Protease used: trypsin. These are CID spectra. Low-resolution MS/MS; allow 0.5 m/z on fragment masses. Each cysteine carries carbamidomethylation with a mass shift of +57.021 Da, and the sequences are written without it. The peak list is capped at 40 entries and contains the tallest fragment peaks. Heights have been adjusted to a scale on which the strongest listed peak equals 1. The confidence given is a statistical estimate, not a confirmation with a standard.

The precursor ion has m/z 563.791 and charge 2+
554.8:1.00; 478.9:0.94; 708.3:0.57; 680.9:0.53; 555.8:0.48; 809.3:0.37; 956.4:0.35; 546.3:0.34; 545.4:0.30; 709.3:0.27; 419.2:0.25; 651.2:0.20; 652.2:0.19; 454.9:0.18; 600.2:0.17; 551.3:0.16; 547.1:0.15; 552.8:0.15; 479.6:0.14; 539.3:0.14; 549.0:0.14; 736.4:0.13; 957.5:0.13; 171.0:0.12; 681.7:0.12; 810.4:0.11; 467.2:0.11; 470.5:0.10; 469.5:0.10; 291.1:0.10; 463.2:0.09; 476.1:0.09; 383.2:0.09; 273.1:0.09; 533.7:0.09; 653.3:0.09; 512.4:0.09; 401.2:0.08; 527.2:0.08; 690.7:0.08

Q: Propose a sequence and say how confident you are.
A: VAFTGSTATGSK (confident)

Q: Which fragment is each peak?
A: 554.8 (precursor-H2O++), 478.9 (y10++), 708.3 (y8+), 809.3 (y9+), 956.4 (y10+), 709.3 (y8+ 13C), 419.2 (b4+), 651.2 (y7+), 957.5 (y10+ 13C), 171.0 (b2+), 810.4 (y9+ 13C), 291.1 (y3+), 463.2 (y5+), 476.1 (b5+), 273.1 (y3-H2O+), 401.2 (b4-H2O+)

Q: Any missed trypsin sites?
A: Missed cleavages: none.

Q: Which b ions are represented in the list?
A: b2, b4 and b5.

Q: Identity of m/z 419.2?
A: The ion b4+ accounts for m/z 419.2: the first 4 residues (VAFT), charge 1+.

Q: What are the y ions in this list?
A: y3, y5, y7, y8, y9 and y10.